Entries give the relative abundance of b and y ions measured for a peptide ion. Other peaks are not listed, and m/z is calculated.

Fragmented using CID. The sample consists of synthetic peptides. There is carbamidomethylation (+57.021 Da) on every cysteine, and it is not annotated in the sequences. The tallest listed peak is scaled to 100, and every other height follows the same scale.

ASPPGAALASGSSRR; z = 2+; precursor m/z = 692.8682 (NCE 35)
256.129; 0.4 (b3)
331.220; 0.5 (y2)
353.182; 1.4 (b4)
410.203; 1.3 (b5)
417.233; 1.5 (y8^2)
418.252; 0.8 (y3)
452.752; 1.5 (y9^2)
481.241; 2.0 (b6)
488.270; 2.0 (y10^2)
505.284; 1.3 (y4)
516.781; 3.3 (y11^2)
552.278; 1.7 (b7)
562.306; 2.9 (y5)
565.307; 8.2 (y12^2)
605.812; 28.5 (b14^2)
613.834; 100.0 (y13^2)
649.338; 4.7 (y6)
657.350; 18.7 (y14^2)
665.362; 6.3 (b8)
720.375; 3.3 (y7)
736.399; 1.5 (b9)
823.431; 0.4 (b10)
833.459; 1.8 (y8)
880.452; 0.5 (b11)
904.496; 2.1 (y9)
967.484; 0.1 (b12)
975.533; 0.7 (y10)
1032.554; 1.7 (y11)
1054.516; 4.5 (b13)
1129.607; 4.3 (y12)
1210.617; 9.2 (b14)
1226.660; 0.3 (y13)

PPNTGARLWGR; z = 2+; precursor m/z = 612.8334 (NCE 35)
175.119; 5.1 (y1)
195.113; 3.3 (b2)
232.140; 11.2 (y2)
309.156; 6.5 (b3)
344.206; 1.9 (y5^2)
347.685; 1.7 (b7^2)
379.725; 1.9 (y6^2)
404.227; 2.6 (b8^2)
408.235; 2.7 (y7^2)
410.203; 4.4 (b4)
418.220; 8.4 (y3)
458.759; 7.8 (y8^2)
467.225; 5.7 (b5)
497.267; 3.5 (b9^2)
515.781; 21.3 (y9^2)
525.778; 15.9 (b10^2)
531.304; 18.0 (y4)
538.262; 6.7 (b6)
564.307; 100.0 (y10^2)
687.405; 2.5 (y5)
694.363; 10.0 (b7)
758.442; 3.5 (y6)
807.447; 7.5 (b8)
815.464; 5.1 (y7)
916.511; 4.4 (y8)
993.526; 6.6 (b9)
1030.554; 3.0 (y9)
1050.548; 21.5 (b10)
1127.607; 3.0 (y10)

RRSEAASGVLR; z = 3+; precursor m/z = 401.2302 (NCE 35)
157.108; 9.8 (b2^2)
175.119; 51.0 (y1)
194.139; 1.3 (y3^2)
200.624; 7.8 (b3^2)
222.650; 0.7 (y4^2)
265.146; 70.6 (b4^2)
266.166; 6.8 (y5^2)
288.203; 22.5 (y2)
300.664; 21.4 (b5^2)
301.685; 7.1 (y6^2)
313.210; 2.6 (b2)
336.183; 15.2 (b6^2)
337.203; 14.9 (y7^2)
379.699; 19.1 (b7^2)
387.271; 40.5 (y3)
400.242; 0.2 (b3)
401.725; 0.3 (y8^2)
408.210; 34.4 (b8^2)
444.293; 84.1 (y4)
445.241; 10.8 (y9^2)
457.744; 100.0 (b9^2)
514.286; 80.3 (b10^2)
523.291; 28.4 (y10^2)
529.284; 2.4 (b4)
531.325; 57.1 (y5)
600.321; 1.9 (b5)
602.362; 22.4 (y6)
671.358; 0.6 (b6)
673.399; 29.1 (y7)
758.390; 0.7 (b7)
802.442; 3.3 (y8)
815.412; 1.3 (b8)
889.474; 4.8 (y9)
914.480; 3.5 (b9)
1027.564; 0.3 (b10)

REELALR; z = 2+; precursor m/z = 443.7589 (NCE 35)
175.119; 51.1 (y1)
286.151; 10.5 (b2)
288.203; 3.9 (y2)
300.161; 1.0 (b5^2)
301.187; 0.1 (y5^2)
359.240; 5.9 (y3)
415.194; 43.9 (b3)
472.324; 47.1 (y4)
528.278; 12.5 (b4)
599.315; 64.1 (b5)
601.367; 29.5 (y5)
712.399; 100.0 (b6)
730.409; 36.8 (y6)

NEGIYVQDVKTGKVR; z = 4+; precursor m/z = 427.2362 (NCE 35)
134.766; 0.1 (y3^3)
137.597; 0.1 (y2^2)
153.773; 0.1 (y4^3)
175.119; 0.6 (y1)
187.455; 0.2 (y5^3)
230.154; 0.1 (y6^3)
230.156; 0.1 (y4^2)
244.093; 7.3 (b2)
263.176; 2.0 (y7^3)
274.187; 0.4 (y2)
280.679; 0.5 (y5^2)
301.114; 1.4 (b3)
301.519; 1.4 (y8^3)
344.205; 2.6 (y9^3)
344.727; 2.1 (y6^2)
377.228; 10.2 (y10^3)
394.261; 5.2 (y7^2)
414.198; 4.2 (b4)
431.582; 5.2 (y11^3)
451.775; 8.5 (y8^2)
459.304; 0.5 (y4)
469.277; 6.4 (y12^3)
488.284; 100.0 (y13^3)
511.275; 1.1 (b14^3)
515.804; 18.0 (y9^2)
531.298; 6.5 (y14^3)
560.352; 2.0 (y5)
565.338; 5.1 (y10^2)
577.262; 2.8 (b5)
624.317; 0.2 (b11^2)
646.870; 12.7 (y11^2)
676.330; 0.8 (b6)
688.446; 0.2 (y6)
703.412; 0.1 (y12^2)
716.875; 0.1 (b13^2)
766.409; 0.1 (b14^2)
787.515; 0.2 (y7)
796.444; 0.1 (y14^2)
902.542; 0.1 (y8)
919.416; 0.1 (b8)

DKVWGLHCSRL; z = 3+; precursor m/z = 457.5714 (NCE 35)
132.102; 0.4 (y1)
144.605; 0.1 (y2^2)
172.102; 0.1 (b3^2)
188.121; 0.2 (y3^2)
244.129; 10.9 (b2)
265.142; 0.2 (b4^2)
268.136; 0.9 (y4^2)
288.203; 0.7 (y2)
293.653; 0.1 (b5^2)
336.666; 22.6 (y5^2)
343.198; 15.7 (b3)
350.195; 0.3 (b6^2)
375.235; 6.3 (y3)
393.208; 3.3 (y6^2)
421.719; 16.2 (y7^2)
498.740; 4.1 (b8^2)
514.758; 73.3 (y8^2)
529.277; 2.3 (b4)
535.266; 28.5 (y4)
542.256; 0.8 (b9^2)
564.293; 100.0 (y9^2)
586.298; 2.1 (b5)
620.306; 4.2 (b10^2)
628.340; 1.8 (y10^2)
672.325; 11.8 (y5)
699.382; 5.1 (b6)
785.409; 1.6 (y6)
836.441; 0.8 (b7)
842.430; 6.6 (y7)
996.472; 0.1 (b8)
1028.509; 0.3 (y8)
1083.504; 0.1 (b9)

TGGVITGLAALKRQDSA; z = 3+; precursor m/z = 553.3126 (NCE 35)
159.076; 3.2 (b2)
177.087; 0.2 (y2)
216.098; 21.5 (b3)
288.640; 6.4 (y5^2)
292.114; 0.1 (y3)
315.166; 35.6 (b4)
352.688; 0.4 (y6^2)
409.230; 0.5 (y7^2)
420.173; 0.4 (y4)
428.250; 10.9 (b5)
444.749; 1.6 (y8^2)
480.267; 2.3 (y9^2)
529.298; 2.9 (b6)
536.809; 2.1 (y10^2)
541.832; 1.1 (b12^2)
565.320; 20.9 (y11^2)
576.274; 2.1 (y5)
586.320; 0.4 (b7)
615.844; 59.2 (y12^2)
683.912; 0.6 (b14^2)
699.404; 0.7 (b8)
704.369; 2.0 (y6)
721.920; 23.8 (y14^2)
741.425; 4.7 (b15^2)
750.431; 100.0 (y15^2)
770.441; 0.9 (b9)
778.941; 53.0 (y16^2)
784.941; 3.2 (b16^2)
817.453; 0.6 (y7)
841.478; 0.2 (b10)
888.490; 0.8 (y8)
954.562; 0.1 (b11)
959.527; 0.5 (y9)
1082.657; 0.1 (b12)
1129.632; 0.1 (y11)
1230.680; 0.1 (y12)
1343.764; 0.1 (y13)

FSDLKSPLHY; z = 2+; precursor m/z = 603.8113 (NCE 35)
182.081; 0.7 (y1)
235.108; 4.4 (b2)
296.160; 0.2 (b5^2)
319.140; 19.0 (y2)
350.135; 22.7 (b3)
372.706; 1.5 (y6^2)
388.203; 0.4 (b7^2)
429.248; 6.5 (y7^2)
432.224; 2.5 (y3)
463.219; 19.5 (b4)
486.761; 13.7 (y8^2)
513.274; 100.0 (b9^2)
529.277; 11.2 (y4)
530.277; 11.6 (y9^2)
591.314; 3.8 (b5)
616.309; 24.7 (y5)
678.346; 7.5 (b6)
744.404; 21.0 (y6)
775.398; 0.8 (b7)
857.488; 10.7 (y7)
888.483; 34.7 (b8)
972.515; 6.7 (y8)
1025.542; 1.9 (b9)
1059.547; 1.4 (y9)

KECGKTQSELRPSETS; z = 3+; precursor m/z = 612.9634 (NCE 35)
207.098; 7.0 (y2)
238.102; 0.6 (b4^2)
258.145; 4.8 (b2)
302.150; 1.3 (b5^2)
336.140; 1.7 (y3)
352.673; 3.0 (b6^2)
395.209; 3.2 (y7^2)
418.175; 5.8 (b3)
423.172; 3.1 (y4)
459.730; 4.0 (y8^2)
460.219; 4.0 (b8^2)
475.197; 5.5 (b4)
503.246; 9.6 (y9^2)
520.225; 21.2 (y5)
524.740; 16.8 (b9^2)
567.275; 14.0 (y10^2)
603.292; 22.4 (b5)
617.799; 1.7 (y11^2)
659.333; 31.0 (b11^2)
676.326; 14.9 (y6)
704.340; 7.9 (b6)
707.859; 9.3 (b12^2)
710.357; 16.0 (y13^2)
751.375; 15.4 (b13^2)
789.410; 28.2 (y7)
790.373; 62.5 (y14^2)
815.896; 76.0 (b14^2)
832.398; 5.7 (b7)
854.894; 100.0 (y15^2)
866.420; 71.8 (b15^2)
918.453; 8.6 (y8)
919.430; 5.5 (b8)
1005.485; 16.6 (y9)
1048.473; 4.3 (b9)
1133.543; 1.5 (y10)
1234.591; 2.4 (y11)
1362.686; 0.1 (y12)
1419.707; 0.5 (y13)

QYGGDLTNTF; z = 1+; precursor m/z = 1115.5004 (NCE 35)
381.177; 3.2 (y3)
406.172; 2.6 (b4)
482.225; 13.0 (y4)
521.199; 7.2 (b5)
595.309; 10.6 (y5)
634.283; 31.2 (b6)
710.336; 3.5 (y6)
735.331; 30.5 (b7)
767.357; 10.0 (y7)
824.378; 49.5 (y8)
849.374; 29.0 (b8)
950.421; 100.0 (b9)
987.442; 18.1 (y9)

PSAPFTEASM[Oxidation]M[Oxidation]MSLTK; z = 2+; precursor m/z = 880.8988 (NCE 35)
248.160; 1.8 (y2)
256.129; 1.8 (b3)
353.182; 1.4 (b4)
361.245; 5.9 (y3)
448.277; 12.9 (y4)
500.250; 5.8 (b5)
516.232; 2.4 (y9^2)
579.317; 7.2 (y5)
601.298; 7.3 (b6)
631.277; 2.8 (y11^2)
726.352; 11.1 (y6)
730.341; 19.4 (b7)
753.338; 100.0 (y13^2)
788.856; 47.8 (y14^2)
801.378; 11.1 (b8)
832.372; 5.9 (y15^2)
873.388; 6.6 (y7)
888.410; 2.0 (b9)
960.420; 32.6 (y8)
1031.457; 35.1 (y9)
1035.445; 3.8 (b10)
1160.500; 24.8 (y10)
1182.481; 4.0 (b11)
1261.547; 25.7 (y11)
1313.521; 6.4 (b12)
1400.553; 4.3 (b13)
1408.616; 6.2 (y12)
1505.668; 44.4 (y13)
1513.637; 5.2 (b14)
1576.706; 2.9 (y14)
1614.685; 8.5 (b15)
1663.738; 2.3 (y15)

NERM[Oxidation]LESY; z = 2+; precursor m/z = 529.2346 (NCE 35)
182.081; 22.4 (y1)
244.093; 4.1 (b2)
269.113; 64.5 (y2)
330.660; 1.2 (b5^2)
395.182; 5.9 (b6^2)
398.156; 8.3 (y3)
400.194; 3.4 (b3)
407.692; 0.6 (y6^2)
438.698; 46.0 (b7^2)
472.213; 1.8 (y7^2)
511.240; 19.3 (y4)
547.229; 4.7 (b4)
658.275; 2.6 (y5)
660.313; 25.0 (b5)
789.356; 100.0 (b6)
814.376; 11.4 (y6)
876.388; 33.8 (b7)
943.419; 0.3 (y7)

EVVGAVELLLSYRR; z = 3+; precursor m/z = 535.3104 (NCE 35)
166.114; 0.1 (y2^2)
175.119; 0.4 (y1)
229.118; 3.9 (b2)
291.161; 1.4 (y4^2)
328.187; 0.9 (b3)
331.220; 0.1 (y2)
347.703; 3.5 (y5^2)
385.208; 0.2 (b4)
404.245; 2.1 (y6^2)
456.245; 0.6 (b5)
494.283; 0.3 (y3)
525.309; 25.7 (y8^2)
555.314; 0.1 (b6)
574.843; 100.0 (y9^2)
581.315; 0.3 (y4)
610.362; 25.4 (y10^2)
684.356; 0.2 (b7)
688.406; 55.2 (y12^2)
694.399; 0.3 (y5)
715.406; 0.2 (b13^2)
797.440; 0.1 (b8)
807.484; 0.1 (y6)
910.524; 0.1 (b9)
920.568; 0.1 (y7)
1023.608; 0.1 (b10)
1049.610; 0.1 (y8)

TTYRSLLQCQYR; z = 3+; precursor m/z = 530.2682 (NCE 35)
169.595; 0.1 (y2^2)
175.119; 6.5 (y1)
203.103; 7.7 (b2)
305.153; 0.7 (b5^2)
313.639; 5.3 (y4^2)
338.182; 7.2 (y2)
361.695; 3.6 (b6^2)
366.166; 0.3 (b3)
377.669; 13.3 (y5^2)
418.237; 10.3 (b7^2)
434.211; 8.8 (y6^2)
466.241; 8.2 (y3)
482.267; 14.9 (b8^2)
490.753; 2.2 (y7^2)
522.267; 6.8 (b4)
534.269; 0.3 (y8^2)
562.282; 4.7 (b9^2)
609.299; 1.7 (b5)
612.319; 4.8 (y9^2)
626.271; 38.0 (y4)
626.311; 38.0 (b10^2)
693.851; 100.0 (y10^2)
707.843; 2.6 (b11^2)
722.383; 11.0 (b6)
744.375; 6.1 (y11^2)
754.330; 26.1 (y5)
835.467; 12.0 (b7)
867.414; 4.3 (y6)
963.526; 2.3 (b8)
980.498; 0.1 (y7)
1067.530; 0.2 (y8)
1123.556; 0.2 (b9)